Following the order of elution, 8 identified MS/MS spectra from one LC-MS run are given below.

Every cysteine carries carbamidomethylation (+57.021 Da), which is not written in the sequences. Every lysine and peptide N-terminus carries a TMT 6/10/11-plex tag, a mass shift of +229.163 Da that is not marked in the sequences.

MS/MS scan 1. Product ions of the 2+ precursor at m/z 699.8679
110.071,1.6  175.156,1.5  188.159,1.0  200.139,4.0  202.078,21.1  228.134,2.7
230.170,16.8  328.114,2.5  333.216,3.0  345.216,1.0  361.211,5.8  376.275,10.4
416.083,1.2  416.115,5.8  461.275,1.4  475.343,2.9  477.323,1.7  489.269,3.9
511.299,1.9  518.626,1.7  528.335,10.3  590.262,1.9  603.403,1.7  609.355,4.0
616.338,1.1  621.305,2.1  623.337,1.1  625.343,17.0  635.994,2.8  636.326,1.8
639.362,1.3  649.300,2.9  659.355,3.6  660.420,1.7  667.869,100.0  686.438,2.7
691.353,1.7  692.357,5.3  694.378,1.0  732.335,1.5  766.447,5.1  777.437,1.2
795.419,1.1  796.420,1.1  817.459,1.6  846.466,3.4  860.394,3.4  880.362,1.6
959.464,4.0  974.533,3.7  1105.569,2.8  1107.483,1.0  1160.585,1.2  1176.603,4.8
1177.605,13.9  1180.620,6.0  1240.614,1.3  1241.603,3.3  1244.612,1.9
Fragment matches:
376.275 → y1 +K
475.343 → y2 +V
603.403 → y3 +Q
361.211 → b1 +M
489.269 → b2 +Q
649.300 → b3 +C
686.438 → y4-64
846.466 → y5-64
974.533 → y6-64
732.335 → b4-64
860.394 → b5-64
959.464 → b6-64
333.216 → a1
461.275 → a2
621.305 → a3
667.869 → parent-64^2
691.353 → parent-17^2
230.170 → whole tag
Best match: MQCM[+15.9949]QVK (fairly high, 90%)
PTMs: oxidation on M4 | Precursor mass error: -1.6 ppm | Share of listed intensity explained: 54% | Bonds covered: 6 of 6

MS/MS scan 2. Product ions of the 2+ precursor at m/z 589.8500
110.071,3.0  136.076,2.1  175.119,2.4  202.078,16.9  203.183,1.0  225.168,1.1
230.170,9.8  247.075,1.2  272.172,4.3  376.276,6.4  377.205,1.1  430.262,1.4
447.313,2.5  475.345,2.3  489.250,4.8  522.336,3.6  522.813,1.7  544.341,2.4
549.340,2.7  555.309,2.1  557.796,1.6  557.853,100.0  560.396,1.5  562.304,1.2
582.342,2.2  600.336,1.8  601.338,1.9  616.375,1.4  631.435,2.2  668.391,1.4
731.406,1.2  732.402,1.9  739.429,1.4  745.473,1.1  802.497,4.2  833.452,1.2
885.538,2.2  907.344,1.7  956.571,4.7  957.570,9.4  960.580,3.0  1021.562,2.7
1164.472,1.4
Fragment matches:
376.276 → y1 +K
447.313 → y2 +A
560.396 → y3 +L
631.435 → y4 +A
745.473 → y5 +N
802.497 → y6 +G
377.205 → b1 +M[+15.9949]
555.309 → b4-64
668.391 → b5-64
739.429 → b6-64
557.853 → parent-64^2
230.170 → whole tag
Best match: M[+15.9949]GNALAK (fairly high, 90%)
PTMs: oxidation on M1 | Precursor mass error: -3.4 ppm | Share of listed intensity explained: 60% | Bonds covered: 6 of 6

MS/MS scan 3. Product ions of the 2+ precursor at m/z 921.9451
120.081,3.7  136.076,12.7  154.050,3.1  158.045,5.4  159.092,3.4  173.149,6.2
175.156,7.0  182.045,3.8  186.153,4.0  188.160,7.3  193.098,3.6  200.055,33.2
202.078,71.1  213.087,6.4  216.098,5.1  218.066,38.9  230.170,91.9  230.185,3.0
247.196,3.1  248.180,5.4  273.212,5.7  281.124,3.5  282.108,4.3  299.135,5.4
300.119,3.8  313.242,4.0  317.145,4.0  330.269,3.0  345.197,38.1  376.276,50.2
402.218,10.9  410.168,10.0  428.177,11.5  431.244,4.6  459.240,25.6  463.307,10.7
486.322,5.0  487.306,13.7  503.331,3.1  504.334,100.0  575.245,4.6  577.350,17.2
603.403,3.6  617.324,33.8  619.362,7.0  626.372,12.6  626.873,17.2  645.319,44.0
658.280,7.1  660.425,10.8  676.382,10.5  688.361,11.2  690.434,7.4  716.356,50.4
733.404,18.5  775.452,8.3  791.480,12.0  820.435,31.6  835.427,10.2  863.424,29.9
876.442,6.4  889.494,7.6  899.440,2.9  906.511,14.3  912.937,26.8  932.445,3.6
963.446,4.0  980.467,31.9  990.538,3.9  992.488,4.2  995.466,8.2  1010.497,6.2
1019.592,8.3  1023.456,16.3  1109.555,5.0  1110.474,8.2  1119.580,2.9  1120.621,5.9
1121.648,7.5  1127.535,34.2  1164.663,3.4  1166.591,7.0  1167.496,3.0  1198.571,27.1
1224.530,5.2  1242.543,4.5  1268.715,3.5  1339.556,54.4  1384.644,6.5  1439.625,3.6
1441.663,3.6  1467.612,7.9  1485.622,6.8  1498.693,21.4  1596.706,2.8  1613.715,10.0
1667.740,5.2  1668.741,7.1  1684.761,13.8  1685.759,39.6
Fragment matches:
376.276 → y1 +K
504.334 → y2 +Q
619.362 → y3 +D
676.382 → y4 +G
733.404 → y5 +G
820.435 → y6 +S
980.467 → y7 +C
1127.535 → y8 +F
1198.571 → y9 +A
1384.644 → y10 +W
1441.663 → y11 +G
1498.693 → y12 +G
345.197 → b1 +D
402.218 → b2 +G
459.240 → b3 +G
645.319 → b4 +W
716.356 → b5 +A
863.424 → b6 +F
1023.456 → b7 +C
1224.530 → b10 +SGG
1339.556 → b11 +D
1467.612 → b12 +Q
486.322 → y2-18
487.306 → y2-17
963.446 → y7-17
431.244 → a3
617.324 → a4
688.361 → a5
835.427 → a6
995.466 → a7
1439.625 → a12
912.937 → parent-18^2
120.081 → F immonium
159.092 → W immonium
230.170 → whole tag
Best match: DGGWAFCSGGDQK (high, 99%)
PTMs: only the fixed ones | Precursor mass error: -0.9 ppm | Share of listed intensity explained: 59% | Bonds covered: 12 of 12

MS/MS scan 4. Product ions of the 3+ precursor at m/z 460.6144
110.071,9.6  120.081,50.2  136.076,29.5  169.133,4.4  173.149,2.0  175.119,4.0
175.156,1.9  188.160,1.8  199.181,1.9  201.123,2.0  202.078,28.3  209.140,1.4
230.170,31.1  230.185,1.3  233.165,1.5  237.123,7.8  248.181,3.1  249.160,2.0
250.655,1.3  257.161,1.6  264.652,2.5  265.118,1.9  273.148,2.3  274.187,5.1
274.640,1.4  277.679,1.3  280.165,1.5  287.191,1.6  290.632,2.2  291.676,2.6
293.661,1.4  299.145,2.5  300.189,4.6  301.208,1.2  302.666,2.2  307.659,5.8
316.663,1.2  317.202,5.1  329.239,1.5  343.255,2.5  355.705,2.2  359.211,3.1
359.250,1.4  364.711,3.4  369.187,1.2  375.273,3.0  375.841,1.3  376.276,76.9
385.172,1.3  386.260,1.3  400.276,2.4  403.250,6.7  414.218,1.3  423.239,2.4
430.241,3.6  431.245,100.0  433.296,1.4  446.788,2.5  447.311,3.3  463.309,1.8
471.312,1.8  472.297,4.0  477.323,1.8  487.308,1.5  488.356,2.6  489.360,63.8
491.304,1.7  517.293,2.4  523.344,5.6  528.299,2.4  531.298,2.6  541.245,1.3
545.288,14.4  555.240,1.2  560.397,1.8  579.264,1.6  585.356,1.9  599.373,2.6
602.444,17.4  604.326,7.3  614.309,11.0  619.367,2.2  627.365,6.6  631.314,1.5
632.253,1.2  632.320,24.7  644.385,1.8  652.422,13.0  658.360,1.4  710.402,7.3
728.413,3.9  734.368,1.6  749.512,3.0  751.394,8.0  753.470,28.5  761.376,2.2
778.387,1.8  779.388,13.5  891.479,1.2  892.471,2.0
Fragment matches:
376.276 → y1 +K
489.360 → y2 +L
652.422 → y3 +Y
753.470 → y4 +T
317.202 → b1 +S
431.245 → b2 +N
528.299 → b3 +P
627.365 → b4 +V
728.413 → b5 +T
891.479 → b6 +Y
359.250 → y1-17
414.218 → b2-17
710.402 → b5-18
403.250 → a2
599.373 → a4
201.123 → int VT
237.123 → int TY-28
265.118 → int TY
136.076 → Y immonium
230.170 → whole tag
Best match: SNPVTYLK (high, 99%)
PTMs: only the fixed ones | Precursor mass error: -0.9 ppm | Share of listed intensity explained: 54% | Bonds covered: 7 of 7

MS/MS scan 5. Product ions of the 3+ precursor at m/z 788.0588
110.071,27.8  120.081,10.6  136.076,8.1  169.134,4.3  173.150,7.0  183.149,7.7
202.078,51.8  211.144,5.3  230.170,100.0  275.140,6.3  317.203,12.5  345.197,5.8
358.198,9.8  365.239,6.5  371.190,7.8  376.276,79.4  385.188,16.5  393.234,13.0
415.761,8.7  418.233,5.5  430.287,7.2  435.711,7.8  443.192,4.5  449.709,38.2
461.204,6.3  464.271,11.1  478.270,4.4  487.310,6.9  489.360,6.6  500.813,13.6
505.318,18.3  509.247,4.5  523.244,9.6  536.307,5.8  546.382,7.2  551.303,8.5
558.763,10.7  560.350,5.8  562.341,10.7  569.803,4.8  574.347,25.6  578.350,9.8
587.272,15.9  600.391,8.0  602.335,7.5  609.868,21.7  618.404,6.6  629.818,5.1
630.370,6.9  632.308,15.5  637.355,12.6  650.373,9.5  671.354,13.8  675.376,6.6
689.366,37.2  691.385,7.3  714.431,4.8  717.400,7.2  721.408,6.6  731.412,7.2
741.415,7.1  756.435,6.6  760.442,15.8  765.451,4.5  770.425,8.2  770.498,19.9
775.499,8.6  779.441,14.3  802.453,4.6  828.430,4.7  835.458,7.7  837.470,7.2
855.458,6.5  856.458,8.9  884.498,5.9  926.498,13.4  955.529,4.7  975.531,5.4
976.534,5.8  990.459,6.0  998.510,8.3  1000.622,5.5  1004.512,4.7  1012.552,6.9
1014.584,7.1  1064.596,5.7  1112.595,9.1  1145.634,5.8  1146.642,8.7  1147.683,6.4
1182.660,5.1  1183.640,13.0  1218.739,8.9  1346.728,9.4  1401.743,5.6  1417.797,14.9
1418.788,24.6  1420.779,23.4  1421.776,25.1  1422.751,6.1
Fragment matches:
632.308 → b4
385.188 → b5^2 +H
449.709 → b6^2 +E
523.244 → b7^2 +F
558.763 → b8^2 +A
587.272 → b9^2 +G
884.498 → y8-64
1012.552 → y9-64
1182.660 → y11-64
110.071 → H immonium
120.081 → F immonium
230.170 → whole tag
Best match: TGEDHEFAGIQLQNTLM[+15.9949]GR (fairly high, 90%)
PTMs: oxidation on M17 | Precursor mass error: -1.7 ppm | Share of listed intensity explained: 22% | Bonds covered: 6 of 18

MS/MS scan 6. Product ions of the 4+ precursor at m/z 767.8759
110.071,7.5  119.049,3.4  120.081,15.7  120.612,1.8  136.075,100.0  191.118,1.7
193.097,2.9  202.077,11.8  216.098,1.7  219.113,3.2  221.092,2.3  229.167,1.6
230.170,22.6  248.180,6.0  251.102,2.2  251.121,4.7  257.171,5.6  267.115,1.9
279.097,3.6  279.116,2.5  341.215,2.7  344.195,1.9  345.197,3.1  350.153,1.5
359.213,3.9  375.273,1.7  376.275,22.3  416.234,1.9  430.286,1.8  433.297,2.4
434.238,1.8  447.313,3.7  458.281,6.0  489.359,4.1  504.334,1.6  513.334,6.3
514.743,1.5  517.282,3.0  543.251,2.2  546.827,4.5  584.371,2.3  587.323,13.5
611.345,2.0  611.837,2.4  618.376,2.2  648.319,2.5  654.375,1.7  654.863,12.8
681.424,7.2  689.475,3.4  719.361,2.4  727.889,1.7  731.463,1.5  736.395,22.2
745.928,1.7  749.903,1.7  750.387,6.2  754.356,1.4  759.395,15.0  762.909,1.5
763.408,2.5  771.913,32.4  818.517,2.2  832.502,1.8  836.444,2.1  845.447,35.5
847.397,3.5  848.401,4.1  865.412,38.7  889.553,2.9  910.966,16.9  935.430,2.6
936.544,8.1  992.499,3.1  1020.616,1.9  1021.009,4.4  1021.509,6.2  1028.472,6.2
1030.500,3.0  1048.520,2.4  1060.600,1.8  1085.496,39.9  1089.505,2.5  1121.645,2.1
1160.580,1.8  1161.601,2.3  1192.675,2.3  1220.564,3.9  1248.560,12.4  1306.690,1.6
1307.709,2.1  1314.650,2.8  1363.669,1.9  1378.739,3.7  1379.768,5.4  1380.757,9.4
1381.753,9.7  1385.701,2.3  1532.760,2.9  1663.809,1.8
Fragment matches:
376.275 → y1 +K
513.334 → y2 +H
257.171 → y2^2
584.371 → y3 +A
681.424 → y4 +P
341.215 → y4^2
936.544 → y7 +PGT
546.827 → y8^2 +R
611.345 → y9^2 +E
654.863 → y10^2 +S
736.395 → y11^2 +Y
771.913 → y12^2 +A
845.447 → y13^2 +F
910.966 → y14^2 +M
992.499 → y15^2 +Y
1021.009 → y16^2 +G
359.213 → b1 +E
458.281 → b2 +V
587.323 → b3 +E
750.387 → b4 +Y
865.412 → b5 +D
1028.472 → b6 +Y
1085.496 → b7 +G
1248.560 → b8 +Y
762.909 → y12-18^2
836.444 → y13-18^2
847.397 → b5-18
430.286 → a2
1220.564 → a8
191.118 → int FA-28
193.097 → int YG-28
219.113 → int FA
221.092 → int YG
251.102 → int YS
251.121 → int MF-28
279.097 → int YD
279.116 → int MF
350.153 → int MFA
110.071 → H immonium
120.081 → F immonium
136.075 → Y immonium
230.170 → whole tag
763.408 → y12-18^2+i
1021.509 → y16^2+i
Best match: EVEYDYGYMFAYSERPGTPAHK (high, 99%)
PTMs: only the fixed ones | Precursor mass error: -1.5 ppm | Share of listed intensity explained: 75% | Bonds covered: 19 of 21

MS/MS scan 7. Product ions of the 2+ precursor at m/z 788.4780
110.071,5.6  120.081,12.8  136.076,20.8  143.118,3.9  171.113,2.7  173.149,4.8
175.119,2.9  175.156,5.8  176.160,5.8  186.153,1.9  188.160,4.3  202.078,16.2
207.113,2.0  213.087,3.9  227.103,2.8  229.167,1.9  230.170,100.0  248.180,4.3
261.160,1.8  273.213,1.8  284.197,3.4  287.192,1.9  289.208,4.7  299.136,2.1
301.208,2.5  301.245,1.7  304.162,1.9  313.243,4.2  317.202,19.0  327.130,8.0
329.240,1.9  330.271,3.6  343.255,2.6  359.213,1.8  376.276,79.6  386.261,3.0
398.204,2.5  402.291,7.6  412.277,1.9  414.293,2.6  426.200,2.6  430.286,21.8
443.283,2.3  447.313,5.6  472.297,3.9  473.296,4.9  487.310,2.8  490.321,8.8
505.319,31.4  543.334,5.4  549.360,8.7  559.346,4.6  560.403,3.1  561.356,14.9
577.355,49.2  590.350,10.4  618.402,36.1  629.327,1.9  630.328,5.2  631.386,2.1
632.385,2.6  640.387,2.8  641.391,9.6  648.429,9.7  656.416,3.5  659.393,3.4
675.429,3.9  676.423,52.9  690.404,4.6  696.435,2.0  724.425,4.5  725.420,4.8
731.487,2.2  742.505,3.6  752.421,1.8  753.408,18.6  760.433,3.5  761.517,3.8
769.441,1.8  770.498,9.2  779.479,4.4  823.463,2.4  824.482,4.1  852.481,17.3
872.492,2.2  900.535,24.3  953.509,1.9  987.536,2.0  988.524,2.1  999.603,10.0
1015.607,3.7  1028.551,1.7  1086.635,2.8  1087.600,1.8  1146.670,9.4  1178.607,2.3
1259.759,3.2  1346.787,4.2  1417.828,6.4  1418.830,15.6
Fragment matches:
376.276 → y1 +K
490.321 → y2 +N
561.356 → y3 +A
690.404 → y4 +E
900.535 → y6 +LP
999.603 → y7 +V
1146.670 → y8 +F
1259.759 → y9 +L
317.202 → b1 +S
430.286 → b2 +L
577.355 → b3 +F
676.423 → b4 +V
1015.607 → b7 +LPE
1086.635 → b8 +A
473.296 → y2-17
769.441 → y5-18
412.277 → b2-18
559.346 → b3-18
289.208 → a1
402.291 → a2
549.360 → a3
648.429 → a4
779.479 → parent-18^2
227.103 → int PE
261.160 → int LF
120.081 → F immonium
230.170 → whole tag
Best match: SLFVLPEANK (high, 99%)
PTMs: only the fixed ones | Precursor mass error: -1.5 ppm | Share of listed intensity explained: 55% | Bonds covered: 8 of 9

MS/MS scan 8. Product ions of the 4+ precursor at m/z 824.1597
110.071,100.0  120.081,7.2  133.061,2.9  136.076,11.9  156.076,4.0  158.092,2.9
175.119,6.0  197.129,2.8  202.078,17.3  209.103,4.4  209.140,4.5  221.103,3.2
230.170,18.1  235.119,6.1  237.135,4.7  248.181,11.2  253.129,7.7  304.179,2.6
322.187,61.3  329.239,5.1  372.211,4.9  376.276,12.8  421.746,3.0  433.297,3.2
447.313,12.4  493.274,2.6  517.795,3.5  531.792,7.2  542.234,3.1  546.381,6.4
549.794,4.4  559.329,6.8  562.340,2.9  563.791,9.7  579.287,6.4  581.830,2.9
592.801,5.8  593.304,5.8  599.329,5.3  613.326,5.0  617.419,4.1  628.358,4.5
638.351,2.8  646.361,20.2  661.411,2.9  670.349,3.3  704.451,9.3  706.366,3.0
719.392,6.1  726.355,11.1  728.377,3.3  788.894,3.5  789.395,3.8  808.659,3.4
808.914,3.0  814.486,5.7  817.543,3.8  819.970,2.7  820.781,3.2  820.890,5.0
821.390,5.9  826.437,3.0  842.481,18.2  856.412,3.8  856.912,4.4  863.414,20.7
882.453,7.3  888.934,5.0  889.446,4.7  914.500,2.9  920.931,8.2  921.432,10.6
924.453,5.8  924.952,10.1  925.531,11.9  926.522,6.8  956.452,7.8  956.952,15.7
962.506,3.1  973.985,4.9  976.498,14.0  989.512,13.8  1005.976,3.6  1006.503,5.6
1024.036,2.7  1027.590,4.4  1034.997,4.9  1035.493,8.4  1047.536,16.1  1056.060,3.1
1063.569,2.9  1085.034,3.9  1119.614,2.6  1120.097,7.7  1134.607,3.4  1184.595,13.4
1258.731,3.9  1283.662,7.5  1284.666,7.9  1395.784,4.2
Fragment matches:
175.119 → y1 +R
322.187 → y2 +F
579.287 → y5 +AAD
726.355 → y6 +F
863.414 → y7 +H
976.498 → y8 +I
1047.536 → y9 +A
1184.595 → y10 +H
592.801 → y10^2
1283.662 → y11 +V
1034.997 → y19^2
329.239 → b1 +V
559.329 → b3 +TE
646.361 → b4 +S
842.481 → b6 +PV
989.512 → b7 +M[+15.9949]
563.791 → b8^2 +H
613.326 → b9^2 +V
670.349 → b10^2 +N
820.890 → b13^2 +ADD
856.412 → b14^2 +A
920.931 → b15^2 +E
956.452 → b16^2 +A
1005.976 → b17^2 +V
158.092 → y1-17
304.179 → y2-18
814.486 → a6
197.129 → int PV
209.103 → int HA
209.140 → int HV-28
237.135 → int HV
110.071 → H immonium
120.081 → F immonium
230.170 → whole tag
593.304 → y10^2+i
821.390 → b13^2+i
856.912 → b14^2+i
921.432 → b15^2+i
956.952 → b16^2+i
1035.493 → y19^2+i
1284.666 → y11+i
Best match: VTESPVM[+15.9949]HVNADDAEAVVHAIHFAADFR (high, 99%)
PTMs: oxidation on M7 | Precursor mass error: -1.2 ppm | Share of listed intensity explained: 61% | Bonds covered: 21 of 27

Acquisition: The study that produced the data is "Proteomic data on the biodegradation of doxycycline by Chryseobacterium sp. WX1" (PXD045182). Sample source (organism): Chryseobacterium sp. P567. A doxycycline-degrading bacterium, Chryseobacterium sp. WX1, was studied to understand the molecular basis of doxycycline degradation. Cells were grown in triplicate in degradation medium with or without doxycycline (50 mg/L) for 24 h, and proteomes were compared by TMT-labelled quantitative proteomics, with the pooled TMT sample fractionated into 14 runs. The peptides result from digestion with trypsin. Spectra were acquired by HCD fragmentation; the instrument was Orbitrap Exploris 480.